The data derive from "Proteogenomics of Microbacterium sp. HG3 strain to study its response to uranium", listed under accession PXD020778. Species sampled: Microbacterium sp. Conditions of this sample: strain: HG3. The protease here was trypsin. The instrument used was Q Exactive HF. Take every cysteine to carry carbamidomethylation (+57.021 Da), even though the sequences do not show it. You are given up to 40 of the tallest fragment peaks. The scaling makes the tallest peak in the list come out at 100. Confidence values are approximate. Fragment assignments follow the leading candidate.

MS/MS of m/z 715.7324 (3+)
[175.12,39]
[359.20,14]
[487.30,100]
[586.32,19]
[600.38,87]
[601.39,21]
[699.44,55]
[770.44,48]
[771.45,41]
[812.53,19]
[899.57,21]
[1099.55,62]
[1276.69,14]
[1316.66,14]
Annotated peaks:
m/z 487.30: y4
m/z 586.32: b6
m/z 600.38: y5
m/z 699.44: y6
m/z 770.44: b8
m/z 771.45: y14-H2O++
m/z 812.53: y7
m/z 899.57: y8
m/z 1099.55: b11
m/z 1276.69: y11
Interpretation: RFPGGALAVDDFSLVLPSRK (high, 90%)
PTMs: none
Monoisotopic mass: 2144.1742 Da
Matched intensity: 84%
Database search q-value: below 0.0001
Observed mass: 2144.175 Da
Order not fixed by the main ion series: R1-A6, L7-A8, P17-K20